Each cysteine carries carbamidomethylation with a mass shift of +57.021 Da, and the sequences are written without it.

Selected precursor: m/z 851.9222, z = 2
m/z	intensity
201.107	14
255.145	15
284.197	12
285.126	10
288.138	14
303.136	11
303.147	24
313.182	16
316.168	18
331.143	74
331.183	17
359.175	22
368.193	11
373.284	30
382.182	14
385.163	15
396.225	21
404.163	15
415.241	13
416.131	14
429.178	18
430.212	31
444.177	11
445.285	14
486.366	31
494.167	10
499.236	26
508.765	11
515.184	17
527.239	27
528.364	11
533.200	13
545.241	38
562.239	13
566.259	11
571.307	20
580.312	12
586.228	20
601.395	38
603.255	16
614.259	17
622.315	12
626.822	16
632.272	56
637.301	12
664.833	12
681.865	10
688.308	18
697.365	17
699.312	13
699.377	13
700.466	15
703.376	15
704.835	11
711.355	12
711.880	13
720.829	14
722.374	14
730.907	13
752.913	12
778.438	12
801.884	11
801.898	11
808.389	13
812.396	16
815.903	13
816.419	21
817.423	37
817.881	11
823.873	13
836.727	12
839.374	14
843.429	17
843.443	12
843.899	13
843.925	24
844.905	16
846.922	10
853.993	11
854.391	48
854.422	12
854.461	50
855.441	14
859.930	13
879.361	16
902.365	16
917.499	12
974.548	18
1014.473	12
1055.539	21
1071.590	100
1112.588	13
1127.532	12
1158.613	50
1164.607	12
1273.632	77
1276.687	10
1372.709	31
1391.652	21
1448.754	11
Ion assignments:
* 373.284 = y3 +LIK
* 486.366 = y4 +I
* 601.395 = y5 +D
* 700.466 = y6 +V
* 974.548 = y8 +NC
* 1071.590 = y9 +P
* 1158.613 = y10 +S
* 1273.632 = y11 +D
* 1372.709 = y12 +V
* 816.419 = y15++ +AGM
* 331.143 = b4
* 430.212 = b5 +V
* 545.241 = b6 +D
* 632.272 = b7 +S
* 571.307 = y10-NH3++
* 614.259 = b7-H2O
* 303.147 = a4
* 843.429 = parent-NH3++
* 288.138 = int. GMV
* 359.175 = int. AGMV
* 586.228 = int. PNCVD
* 699.312 = int. PNCVDI
* 843.925 = parent-NH3++ isotope
Leading candidate: AAGMVDSPNCVDILIK
Confidence in the match: 90%
Runners-up: none found
PTMs: only the fixed ones; Formula: C72H123N19O24S2; Monoisotopic mass: 1701.8430 Da; Share of listed intensity explained: 40%; Bonds covered: 10 of 15; Specificity: one end was not made by the enzyme

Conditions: The sample was taken from Adineta vaga. Recorded for this sample: material: whole animal soluble protein extract. Enzymatic digestion was performed using trypsin. Measured on timsTOF Pro.